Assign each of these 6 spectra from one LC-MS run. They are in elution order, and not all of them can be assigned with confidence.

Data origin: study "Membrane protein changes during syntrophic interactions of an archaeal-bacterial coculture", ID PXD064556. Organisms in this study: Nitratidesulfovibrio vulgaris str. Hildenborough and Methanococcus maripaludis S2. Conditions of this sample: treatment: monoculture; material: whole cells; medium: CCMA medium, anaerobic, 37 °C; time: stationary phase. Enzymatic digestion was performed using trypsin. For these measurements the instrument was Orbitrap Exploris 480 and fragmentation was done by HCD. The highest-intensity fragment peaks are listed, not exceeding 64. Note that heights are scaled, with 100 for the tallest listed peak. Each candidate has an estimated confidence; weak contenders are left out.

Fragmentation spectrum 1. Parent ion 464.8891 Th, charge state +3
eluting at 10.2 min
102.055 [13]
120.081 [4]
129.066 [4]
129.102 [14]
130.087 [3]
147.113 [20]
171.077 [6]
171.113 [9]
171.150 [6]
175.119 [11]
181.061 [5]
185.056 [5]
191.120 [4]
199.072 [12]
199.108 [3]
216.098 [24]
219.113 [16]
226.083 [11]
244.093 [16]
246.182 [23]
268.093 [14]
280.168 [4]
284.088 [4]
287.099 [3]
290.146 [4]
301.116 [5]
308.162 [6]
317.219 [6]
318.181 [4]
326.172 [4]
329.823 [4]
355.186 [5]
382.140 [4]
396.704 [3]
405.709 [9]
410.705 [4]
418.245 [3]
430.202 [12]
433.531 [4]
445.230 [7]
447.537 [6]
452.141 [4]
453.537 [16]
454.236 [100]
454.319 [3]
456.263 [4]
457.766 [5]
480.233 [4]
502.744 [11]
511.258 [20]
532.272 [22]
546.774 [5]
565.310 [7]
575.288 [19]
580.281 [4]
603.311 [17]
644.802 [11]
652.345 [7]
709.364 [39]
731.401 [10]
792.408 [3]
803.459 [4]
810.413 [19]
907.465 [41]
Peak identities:
m/z 102.055: immonium E
m/z 120.081: immonium F
m/z 129.066: int GA
m/z 171.113: int PT-CO
m/z 175.119: y(1)+
m/z 199.108: int PT
m/z 216.098: a(2)+
m/z 226.083: b(2)-H2O+
m/z 244.093: b(2)+
m/z 284.088: b(3)-NH3+
m/z 290.146: y(2)+
m/z 301.116: b(3)+
m/z 355.186: y(6)++
m/z 396.704: y(7)-H2O++
m/z 405.709: y(7)++
m/z 418.245: y(3)+
m/z 445.230: y(8)-H2O++
m/z 454.236: y(8)++
m/z 502.744: y(9)-NH3++
m/z 511.258: y(9)++
m/z 546.774: y(10)++
m/z 565.310: y(4)+
m/z 575.288: y(11)++
m/z 652.345: y(5)+
m/z 709.364: y(6)+
m/z 792.408: y(7)-H2O+
m/z 810.413: y(7)+
m/z 907.465: y(8)+
Possible identities:
  NEGANPTGSFKDR (confidence 99%)
Monoisotopic mass: 1391.6430 Da
Source protein: Threonine synthase (thrC, Q6M0Y3)
Residues: 96-108
Organism: Methanococcus maripaludis
Neutral mass: 1391.645 Da

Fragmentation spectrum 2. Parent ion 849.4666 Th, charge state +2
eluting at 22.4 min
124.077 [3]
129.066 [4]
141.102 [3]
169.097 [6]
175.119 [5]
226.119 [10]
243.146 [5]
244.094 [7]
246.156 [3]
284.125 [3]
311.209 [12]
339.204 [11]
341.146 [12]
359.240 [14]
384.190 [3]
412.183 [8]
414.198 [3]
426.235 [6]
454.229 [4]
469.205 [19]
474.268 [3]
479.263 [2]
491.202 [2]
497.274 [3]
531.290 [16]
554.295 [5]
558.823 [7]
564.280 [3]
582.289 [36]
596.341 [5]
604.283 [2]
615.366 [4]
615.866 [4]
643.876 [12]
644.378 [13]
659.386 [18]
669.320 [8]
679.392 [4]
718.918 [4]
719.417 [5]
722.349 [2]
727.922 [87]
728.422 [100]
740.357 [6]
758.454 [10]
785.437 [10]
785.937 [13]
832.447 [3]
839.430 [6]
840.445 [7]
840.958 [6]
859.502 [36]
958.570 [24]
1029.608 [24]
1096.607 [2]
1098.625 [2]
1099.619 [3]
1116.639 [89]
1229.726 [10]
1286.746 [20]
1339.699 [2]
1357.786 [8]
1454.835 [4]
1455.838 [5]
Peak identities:
m/z 129.066: b(2)+
m/z 141.102: int PA-CO
m/z 169.097: int PA
m/z 175.119: y(1)+
m/z 226.119: int PAG
m/z 244.094: b(3)+
m/z 246.156: y(2)+
m/z 284.125: int ADP
m/z 339.204: int PAGI
m/z 341.146: b(4)+
m/z 359.240: y(3)+
m/z 384.190: a(5)+
m/z 412.183: b(5)+
m/z 426.235: int PAGIS
m/z 469.205: b(6)+
m/z 474.268: y(4)+
m/z 497.274: int PAGISA
m/z 531.290: y(5)+
m/z 554.295: a(7)+
m/z 558.823: y(11)++
m/z 564.280: b(7)-H2O+
m/z 582.289: b(7)+
m/z 615.366: y(12)++
m/z 615.866: y(12)++ isotope
m/z 643.876: y(13)++
m/z 644.378: y(13)++ isotope
m/z 659.386: y(6)+
m/z 669.320: b(8)+
m/z 679.392: y(14)++
m/z 718.918: y(15)-H2O++
m/z 719.417: y(15)-H2O++ isotope
m/z 722.349: b(9)-H2O+
m/z 727.922: y(15)++
m/z 728.422: y(15)++ isotope
m/z 740.357: b(9)+
m/z 758.454: y(7)+
m/z 785.437: y(16)++
m/z 785.937: y(16)++ isotope
m/z 839.430: b(10)+
m/z 840.958: precursor-NH3++
m/z 859.502: y(8)+
m/z 958.570: y(9)+
m/z 1029.608: y(10)+
m/z 1098.625: y(11)-H2O+
m/z 1099.619: y(11)-NH3+
m/z 1116.639: y(11)+
m/z 1229.726: y(12)+
m/z 1286.746: y(13)+
m/z 1339.699: b(15)+
m/z 1357.786: y(14)+
m/z 1454.835: y(15)+
m/z 1455.838: y(15)+ isotope
Possible identities:
  GADPAGISAVTVKGDIAR (confidence 99%)
Monoisotopic mass: 1696.9108 Da
Source protein: A-type ATP synthase subunit A (atpA, Q6LYE7)
Residues: 539-556
Organism: Methanococcus maripaludis
Neutral mass: 1696.919 Da

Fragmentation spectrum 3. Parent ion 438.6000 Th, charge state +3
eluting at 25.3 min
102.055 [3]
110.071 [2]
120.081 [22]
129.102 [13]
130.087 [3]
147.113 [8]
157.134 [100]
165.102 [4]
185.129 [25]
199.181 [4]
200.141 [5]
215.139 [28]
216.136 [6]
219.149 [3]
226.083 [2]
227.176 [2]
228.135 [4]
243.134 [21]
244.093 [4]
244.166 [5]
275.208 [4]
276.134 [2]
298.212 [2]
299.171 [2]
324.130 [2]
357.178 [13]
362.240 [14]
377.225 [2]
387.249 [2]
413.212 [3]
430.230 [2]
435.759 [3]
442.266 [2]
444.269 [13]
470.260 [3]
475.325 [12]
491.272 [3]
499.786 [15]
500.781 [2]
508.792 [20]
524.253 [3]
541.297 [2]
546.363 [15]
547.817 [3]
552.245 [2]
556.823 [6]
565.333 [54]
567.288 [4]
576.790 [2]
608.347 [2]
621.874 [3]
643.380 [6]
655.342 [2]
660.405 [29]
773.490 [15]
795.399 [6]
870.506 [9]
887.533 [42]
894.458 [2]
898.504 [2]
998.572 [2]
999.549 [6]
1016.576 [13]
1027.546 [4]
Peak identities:
m/z 102.055: immonium E
m/z 129.102: y(1)-H2O+
m/z 130.087: y(1)-NH3+
m/z 147.113: y(1)+
m/z 157.134: a(2)+
m/z 185.129: b(2)+
m/z 199.181: int IL-CO
m/z 200.141: int NL-CO
m/z 215.139: int LE-CO
m/z 216.136: int SK
m/z 226.083: int EN-H2O
m/z 227.176: int IL
m/z 228.135: int NL
m/z 243.134: int LE
m/z 244.093: int EN
m/z 275.208: y(2)+
m/z 298.212: b(3)+
m/z 299.171: int LNA
m/z 357.178: int LEN
m/z 362.240: y(3)+
m/z 377.225: y(10)+++
m/z 387.249: y(7)++
m/z 413.212: int NLNA
m/z 435.759: y(8)-NH3++
m/z 444.269: y(8)++
m/z 470.260: int ILEN
m/z 475.325: y(4)+
m/z 499.786: y(9)-H2O++
m/z 508.792: y(9)++
m/z 541.297: b(5)+
m/z 546.363: y(5)+
m/z 556.823: y(10)-NH3++
m/z 565.333: y(10)++
m/z 621.874: y(11)++
m/z 643.380: y(6)-NH3+
m/z 660.405: y(6)+
m/z 773.490: y(7)+
m/z 870.506: y(8)-NH3+
m/z 887.533: y(8)+
m/z 998.572: y(9)-H2O+
m/z 999.549: y(9)-NH3+
m/z 1016.576: y(9)+
Possible identities:
  AILENLNALSKK (confidence 99%)
Monoisotopic mass: 1312.7715 Da
Source protein: A-type ATP synthase subunit I (atpI, Q6LYF2)
Residues: 265-276
Organism: Methanococcus maripaludis
Neutral mass: 1312.778 Da

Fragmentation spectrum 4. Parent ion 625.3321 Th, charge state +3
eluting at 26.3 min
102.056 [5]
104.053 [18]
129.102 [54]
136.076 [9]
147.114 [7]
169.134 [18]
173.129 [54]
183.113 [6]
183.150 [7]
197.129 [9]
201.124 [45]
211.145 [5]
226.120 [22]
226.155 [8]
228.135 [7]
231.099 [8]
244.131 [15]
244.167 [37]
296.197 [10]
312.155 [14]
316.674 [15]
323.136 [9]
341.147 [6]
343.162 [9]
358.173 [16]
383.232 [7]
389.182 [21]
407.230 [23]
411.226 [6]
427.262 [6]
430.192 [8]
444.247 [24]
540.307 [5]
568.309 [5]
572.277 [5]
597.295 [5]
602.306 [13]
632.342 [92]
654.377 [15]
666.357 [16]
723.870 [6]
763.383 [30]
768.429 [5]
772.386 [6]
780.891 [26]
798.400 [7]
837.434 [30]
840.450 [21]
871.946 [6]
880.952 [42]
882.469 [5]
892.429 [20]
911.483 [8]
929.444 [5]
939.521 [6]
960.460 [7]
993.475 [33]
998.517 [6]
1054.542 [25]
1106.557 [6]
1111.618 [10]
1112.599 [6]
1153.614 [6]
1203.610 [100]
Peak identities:
m/z 102.056: immonium E
m/z 104.053: immonium M
m/z 129.102: y(1)-H2O+
m/z 136.076: immonium Y
m/z 147.114: y(1)+
m/z 173.129: a(2)+
m/z 183.113: b(2)-H2O+
m/z 183.150: int PI-CO
m/z 201.124: b(2)+
m/z 211.145: int PI
m/z 226.120: int PQ
m/z 226.155: y(2)-H2O+
m/z 228.135: int IN
m/z 231.099: int TE
m/z 244.131: int DK
m/z 244.167: y(2)+
m/z 296.197: b(3)-H2O+
m/z 316.674: y(5)++
m/z 343.162: int IND
m/z 358.173: int NDK
m/z 389.182: int PQY
m/z 407.230: y(3)+
m/z 411.226: b(4)-NH3+
m/z 430.192: int SIND
m/z 572.277: int PITEM
m/z 602.306: y(10)++
m/z 632.342: y(5)+
m/z 666.357: y(11)++
m/z 723.870: y(12)++
m/z 763.383: y(6)+
m/z 768.429: b(7)+
m/z 772.386: y(13)-NH3++
m/z 780.891: y(13)++
m/z 837.434: y(14)++
m/z 871.946: y(15)-H2O++
m/z 880.952: y(15)++
m/z 892.429: y(7)+
m/z 993.475: y(8)+
m/z 1106.557: y(9)+
m/z 1203.610: y(10)+
Possible identities:
  LSINDKPITEMPQYPK (confidence 99%)
Monoisotopic mass: 1872.9655 Da
Source protein: Tungsten containing formylmethanofuran dehydrogenase, subunit F (fwdF, Q6LXV1)
Residues: 88-103
Organism: Methanococcus maripaludis
Neutral mass: 1872.974 Da

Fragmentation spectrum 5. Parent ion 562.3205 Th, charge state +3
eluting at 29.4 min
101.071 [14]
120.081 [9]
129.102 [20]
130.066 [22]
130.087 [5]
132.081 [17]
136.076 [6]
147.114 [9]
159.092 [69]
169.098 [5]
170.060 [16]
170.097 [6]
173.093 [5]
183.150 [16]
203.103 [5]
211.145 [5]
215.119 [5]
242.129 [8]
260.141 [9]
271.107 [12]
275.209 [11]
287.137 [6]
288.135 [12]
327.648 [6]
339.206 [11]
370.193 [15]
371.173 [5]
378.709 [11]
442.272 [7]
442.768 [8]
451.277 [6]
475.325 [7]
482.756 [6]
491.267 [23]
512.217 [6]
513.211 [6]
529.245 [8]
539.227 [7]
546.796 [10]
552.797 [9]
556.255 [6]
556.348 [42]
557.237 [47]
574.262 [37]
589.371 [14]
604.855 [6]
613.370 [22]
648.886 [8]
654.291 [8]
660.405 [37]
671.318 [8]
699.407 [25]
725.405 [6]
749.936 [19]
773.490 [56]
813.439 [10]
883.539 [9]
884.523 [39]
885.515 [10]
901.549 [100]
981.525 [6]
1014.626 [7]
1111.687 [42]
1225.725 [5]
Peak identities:
m/z 101.071: immonium Q
m/z 129.102: y(1)-H2O+
m/z 130.087: y(1)-NH3+
m/z 147.114: y(1)+
m/z 159.092: immonium W
m/z 173.093: int TA
m/z 183.150: int PI-CO
m/z 203.103: int TT
m/z 211.145: int PI
m/z 260.141: a(2)+
m/z 275.209: y(2)+
m/z 287.137: int TAN
m/z 288.135: b(2)+
m/z 339.206: int PIQ
m/z 371.173: b(3)-H2O+
m/z 442.272: y(8)-H2O++
m/z 442.768: y(8)-NH3++
m/z 451.277: y(8)++
m/z 475.325: y(4)+
m/z 556.255: b(5)-H2O+
m/z 556.348: y(10)++
m/z 557.237: b(5)-NH3+
m/z 574.262: b(5)+
m/z 589.371: y(5)+
m/z 604.855: y(11)-NH3++
m/z 613.370: y(11)++
m/z 648.886: y(12)++
m/z 654.291: b(6)-NH3+
m/z 660.405: y(6)+
m/z 671.318: b(6)+
m/z 699.407: y(13)++
m/z 749.936: y(14)++
m/z 773.490: y(7)+
m/z 883.539: y(8)-H2O+
m/z 884.523: y(8)-NH3+
m/z 901.549: y(8)+
m/z 1014.626: y(9)+
m/z 1111.687: y(10)+
m/z 1225.725: y(11)+
Possible identities:
  WTTANPIQLANSIKK (confidence 99%)
Monoisotopic mass: 1683.9308 Da
Source protein: 2-oxoglutarate oxidoreductase beta subunit (korB, Q6LXN3)
Residues: 171-185
Organism: Methanococcus maripaludis
Neutral mass: 1683.940 Da

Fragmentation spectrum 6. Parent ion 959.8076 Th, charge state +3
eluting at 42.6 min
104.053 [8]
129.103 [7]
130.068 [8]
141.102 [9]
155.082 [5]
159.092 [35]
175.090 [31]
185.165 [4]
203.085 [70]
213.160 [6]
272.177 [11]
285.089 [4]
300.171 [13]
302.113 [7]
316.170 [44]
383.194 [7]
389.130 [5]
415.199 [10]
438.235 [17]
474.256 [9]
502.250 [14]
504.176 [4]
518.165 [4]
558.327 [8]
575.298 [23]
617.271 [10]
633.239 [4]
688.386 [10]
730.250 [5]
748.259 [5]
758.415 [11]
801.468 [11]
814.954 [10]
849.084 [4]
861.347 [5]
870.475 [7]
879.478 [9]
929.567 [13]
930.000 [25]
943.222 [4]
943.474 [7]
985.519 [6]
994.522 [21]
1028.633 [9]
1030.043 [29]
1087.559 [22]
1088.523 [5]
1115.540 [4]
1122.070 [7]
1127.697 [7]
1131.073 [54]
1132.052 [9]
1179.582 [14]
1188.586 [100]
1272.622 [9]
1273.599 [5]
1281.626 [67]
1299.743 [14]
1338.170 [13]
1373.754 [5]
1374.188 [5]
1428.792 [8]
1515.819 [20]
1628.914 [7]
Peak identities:
m/z 104.053: immonium M
m/z 129.103: y(1)-H2O+
m/z 159.092: immonium W
m/z 175.090: a(2)+
m/z 203.085: b(2)+
m/z 272.177: int LW-CO
m/z 300.171: int LW
m/z 302.113: int WD
m/z 316.170: b(3)+
m/z 389.130: int DSDA
m/z 415.199: int LWD
m/z 438.235: y(4)+
m/z 474.256: a(4)+
m/z 502.250: b(4)+
m/z 504.176: int WDSD
m/z 575.298: y(5)+
m/z 617.271: b(5)+
m/z 688.386: y(6)+
m/z 758.415: y(14)++
m/z 801.468: y(7)+
m/z 814.954: y(15)++
m/z 870.475: y(16)-H2O++
m/z 879.478: y(16)++
m/z 929.567: y(8)+
m/z 930.000: y(17)++
m/z 985.519: y(18)-H2O++
m/z 994.522: y(18)++
m/z 1028.633: y(9)+
m/z 1030.043: y(19)++
m/z 1087.559: y(20)++
m/z 1122.070: y(21)-H2O++
m/z 1127.697: y(10)+
m/z 1131.073: y(21)++
m/z 1179.582: y(22)-H2O++
m/z 1188.586: y(22)++
m/z 1272.622: y(23)-H2O++
m/z 1281.626: y(23)++
m/z 1299.743: y(12)+
m/z 1338.170: y(24)++
m/z 1428.792: y(13)+
m/z 1515.819: y(14)+
m/z 1628.914: y(15)+
Possible identities:
  MALWDSDAETEISEGDVVKLIHGYAK (confidence 50%)
  MALWDSDAETEISEGDVVKIIHGYAK (confidence 50%)
The sequence fits with Ile and with Leu.
Neutral mass: 2876.401 Da